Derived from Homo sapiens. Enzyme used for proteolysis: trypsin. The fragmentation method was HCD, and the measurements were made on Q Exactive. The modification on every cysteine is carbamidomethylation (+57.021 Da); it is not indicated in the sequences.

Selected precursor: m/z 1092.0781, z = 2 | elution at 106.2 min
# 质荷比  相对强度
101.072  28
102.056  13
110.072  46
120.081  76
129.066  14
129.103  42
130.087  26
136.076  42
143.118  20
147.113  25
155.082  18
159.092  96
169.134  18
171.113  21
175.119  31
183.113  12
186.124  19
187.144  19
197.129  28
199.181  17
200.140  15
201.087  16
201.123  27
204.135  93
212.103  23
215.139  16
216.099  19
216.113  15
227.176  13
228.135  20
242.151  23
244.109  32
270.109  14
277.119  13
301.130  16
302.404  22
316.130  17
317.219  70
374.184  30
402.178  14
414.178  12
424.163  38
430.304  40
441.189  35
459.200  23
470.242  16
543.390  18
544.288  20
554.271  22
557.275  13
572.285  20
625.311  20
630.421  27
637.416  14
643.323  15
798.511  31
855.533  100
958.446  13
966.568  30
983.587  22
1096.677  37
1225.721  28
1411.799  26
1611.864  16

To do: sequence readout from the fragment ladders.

From precursor m/z 1092.0781 and charge 2+, the neutral mass comes to 2182.142 Da.

Here is the y series, read from the C-terminus and starting from water plus a proton (19.018):
y1 147.113: +128.095 = K
y2 204.135: +57.022 = G
y3 317.219: +113.084 = L/I
y4 430.304: +113.085 = L/I
y5 543.390: +113.086 = L/I
y6 630.421: +87.031 = S
y8 798.511: +168.090 = a gap that fits A + P (order open)
y9 855.533: +57.022 = G
y10 983.587: +128.054 = Q
y11 1096.677: +113.090 = L/I
y12 1225.721: +129.044 = E
y13 1411.799: +186.078 = W
Interval from the last y ion to the full peptide (MH+): 771.35 = residues left unassigned

b series from the N-terminal end, starting value H+ (1.007):
b? 216.099: +215.092 = a gap that fits N + T, or Q + S (order open)
b? 402.178: +186.079 = W
b? 459.200: +57.022 = G
b? 572.285: +113.085 = L/I
b? 643.323: +71.038 = A
b? 958.446: +315.123 = a gap that fits E + W (order open)

From b 643.323, y 1411.799 and the neutral mass: 129.03 = E

These singly charged ions give only part of the sequence: <215.092>WGLAEWELQG<168.090>SLLLGK. L = Leu or Ile.

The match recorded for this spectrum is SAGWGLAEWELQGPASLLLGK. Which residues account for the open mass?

SAG accounts for the 215.092 gap (calc. 215.091).
PA accounts for the 168.090 gap (calc. 168.090).
Its calculated mass is 2182.142 Da, and the precursor gives 2182.142.

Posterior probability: 0.99
Marked peaks: 147.113 y1, 204.135 y2, 317.219 y3, 430.304 y4, 543.390 y5, 630.421 y6, 798.511 y8, 855.533 y9, 983.587 y10, 1096.677 y11, 1225.721 y12, 1411.799 y13, 216.099 b3, 402.178 b4, 459.200 b5, 572.285 b6, 643.323 b7, 958.446 b9, 129.103 y1-H2O, 130.087 y1-NH3, 186.124 y2-H2O, 966.568 y10-NH3, 441.189 b5-H2O, 554.271 b6-H2O, 625.311 b7-H2O, 374.184 a4, 544.288 a6, 129.066 internal-AG, 143.118 internal-GL-CO, 155.082 internal-GP, 171.113 internal-GL, 183.113 internal-SL-H2O, 199.181 internal-LL-CO, 201.087 internal-AE, 201.123 internal-SL, 216.113 internal-GW-CO, 227.176 internal-LL, 242.151 internal-LQ, 244.109 internal-GW, 301.130 internal-GWG, 316.130 internal-EW, 557.275 internal-WELQ, 101.072 Q immonium, 102.056 E immonium, 159.092 W immonium